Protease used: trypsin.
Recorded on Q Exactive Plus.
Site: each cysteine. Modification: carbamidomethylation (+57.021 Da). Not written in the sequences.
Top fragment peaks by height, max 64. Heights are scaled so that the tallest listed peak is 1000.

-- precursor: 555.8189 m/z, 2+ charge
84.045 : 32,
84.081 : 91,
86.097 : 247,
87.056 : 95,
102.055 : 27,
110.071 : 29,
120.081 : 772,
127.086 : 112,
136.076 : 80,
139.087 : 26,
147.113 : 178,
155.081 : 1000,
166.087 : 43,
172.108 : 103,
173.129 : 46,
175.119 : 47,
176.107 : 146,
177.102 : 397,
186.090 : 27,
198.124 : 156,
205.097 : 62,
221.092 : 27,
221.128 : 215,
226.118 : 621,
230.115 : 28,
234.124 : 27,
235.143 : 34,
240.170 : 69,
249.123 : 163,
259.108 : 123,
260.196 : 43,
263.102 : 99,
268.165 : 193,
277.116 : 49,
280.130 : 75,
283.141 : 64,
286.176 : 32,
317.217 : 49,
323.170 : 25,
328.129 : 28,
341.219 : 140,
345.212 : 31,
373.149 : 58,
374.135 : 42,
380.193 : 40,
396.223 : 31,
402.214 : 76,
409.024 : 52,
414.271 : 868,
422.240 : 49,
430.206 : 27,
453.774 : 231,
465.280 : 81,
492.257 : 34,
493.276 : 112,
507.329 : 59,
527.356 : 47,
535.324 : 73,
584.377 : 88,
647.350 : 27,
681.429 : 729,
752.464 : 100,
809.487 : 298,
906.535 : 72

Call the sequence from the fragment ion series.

Precursor m/z 555.8189, charge 2+, neutral mass 1109.623 Da.

Starting from water plus a proton (19.018), the y series reads from the C-terminus:
y1 147.113: +128.095 = K
y2 260.196: +113.083 = L/I
y3 317.217: +57.021 = G
y4 414.271: +97.054 = P
y5 527.356: +113.085 = L/I
y6 584.377: +57.021 = G
y7 681.429: +97.052 = P
y8 752.464: +71.035 = A
y9 809.487: +57.023 = G
y10 906.535: +97.048 = P
From the last y ion to the whole peptide (MH+): 204.10 = possibly F + G (order not shown)

b series from the N-terminal end, starting value H+ (1.007):
b2 205.097: +204.090 = possibly F + G (order not shown)
b ion 430.206: +225.109 = possibly P + Q (order not shown)

Sequence with mass gaps: (204.090 Da)PGAPGLPGLK. Mass does not tell L from I, so L stands for either.

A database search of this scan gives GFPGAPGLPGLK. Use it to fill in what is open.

The gap of 204.090 is GF, calculated 204.090.
Peptide mass: 1109.623 Da (calculated).

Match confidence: 0.99
Labelled peaks: 147.113 y1 +K | 260.196 y2 +L | 317.217 y3 +G | 414.271 y4 +P | 527.356 y5 +L | 584.377 y6 +G | 681.429 y7 +P | 341.219 y7++ | 752.464 y8 +A | 809.487 y9 +G | 906.535 y10 +P | 453.774 y10++ | 205.097 b2 +GF | 430.206 b5 +PGA | 177.102 a2 | 402.214 a5 | 127.086 int PG-CO | 155.081 int PG | 226.118 int PGA | 268.165 int PGL | 283.141 int GAPG | 323.170 int PGAP | 380.193 int PGAPG | 422.240 int PGLPG | 493.276 int PGAPGL | 535.324 int PGLPGL | 84.081 immonium K-NH3 | 86.097 immonium L/I | 120.081 immonium F